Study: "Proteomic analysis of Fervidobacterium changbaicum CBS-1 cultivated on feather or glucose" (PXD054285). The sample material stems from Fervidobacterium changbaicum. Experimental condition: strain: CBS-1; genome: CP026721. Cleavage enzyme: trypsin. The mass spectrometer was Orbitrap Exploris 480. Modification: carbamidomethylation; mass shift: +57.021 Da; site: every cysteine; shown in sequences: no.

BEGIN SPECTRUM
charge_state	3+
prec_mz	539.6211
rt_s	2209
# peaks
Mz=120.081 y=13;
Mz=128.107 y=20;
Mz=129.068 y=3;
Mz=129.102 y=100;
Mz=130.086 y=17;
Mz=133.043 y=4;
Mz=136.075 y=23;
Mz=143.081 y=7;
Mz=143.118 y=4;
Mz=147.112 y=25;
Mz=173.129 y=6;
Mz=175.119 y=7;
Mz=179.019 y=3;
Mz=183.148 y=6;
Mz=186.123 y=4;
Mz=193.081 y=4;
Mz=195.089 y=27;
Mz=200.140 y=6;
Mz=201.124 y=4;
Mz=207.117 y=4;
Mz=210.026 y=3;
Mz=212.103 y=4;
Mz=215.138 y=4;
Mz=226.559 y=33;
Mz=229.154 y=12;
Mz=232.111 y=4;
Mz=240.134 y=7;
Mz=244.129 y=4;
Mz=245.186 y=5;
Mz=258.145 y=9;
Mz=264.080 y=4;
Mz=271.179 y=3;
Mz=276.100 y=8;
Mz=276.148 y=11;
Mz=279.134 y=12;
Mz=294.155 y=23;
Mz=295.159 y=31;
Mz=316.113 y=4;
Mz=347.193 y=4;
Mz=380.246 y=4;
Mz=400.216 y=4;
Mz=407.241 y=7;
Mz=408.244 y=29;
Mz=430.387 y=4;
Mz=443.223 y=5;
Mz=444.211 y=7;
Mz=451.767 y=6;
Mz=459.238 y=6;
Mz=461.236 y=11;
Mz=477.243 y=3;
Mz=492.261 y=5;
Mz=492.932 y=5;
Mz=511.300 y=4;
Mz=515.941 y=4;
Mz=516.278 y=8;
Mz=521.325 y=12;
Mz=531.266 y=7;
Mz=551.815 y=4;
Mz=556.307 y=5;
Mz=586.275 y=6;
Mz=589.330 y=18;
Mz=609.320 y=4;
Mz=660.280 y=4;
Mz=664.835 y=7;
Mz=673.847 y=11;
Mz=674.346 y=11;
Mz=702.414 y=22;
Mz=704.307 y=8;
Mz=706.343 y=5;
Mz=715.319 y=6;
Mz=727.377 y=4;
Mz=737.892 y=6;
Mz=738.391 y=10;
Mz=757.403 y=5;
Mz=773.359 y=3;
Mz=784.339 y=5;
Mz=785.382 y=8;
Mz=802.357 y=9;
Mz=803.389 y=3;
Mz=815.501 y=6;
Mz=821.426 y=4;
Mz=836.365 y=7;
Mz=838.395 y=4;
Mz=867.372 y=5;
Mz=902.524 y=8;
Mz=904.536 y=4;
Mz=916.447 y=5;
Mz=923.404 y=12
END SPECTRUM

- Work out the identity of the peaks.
  y1-H2O 129.102
y1-NH3 130.086
b2 143.081
y1 147.112
y2-H2O 258.145
b3 271.179
internal EDA 316.113
y3 347.193
b4 400.216
y4-H2O 443.223
y4-NH3 444.211
y8 2+ 451.767
y4 461.236
y13 3+ 492.261
y14 3+ 515.941
y10 2+ 551.815
b6 586.275
y5 589.330
y11 2+ 609.320
y12-H2O 2+ 664.835
y12 2+ 673.847
y12 2+ isotope 674.346
y6 702.414
b7 715.319
y13 2+ 737.892
y13 2+ isotope 738.391
b8-H2O 784.339
b8 802.357
y7 815.501
y8 902.524

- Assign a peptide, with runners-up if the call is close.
  AAKEDAESIIKNAEK
Match confidence: 99%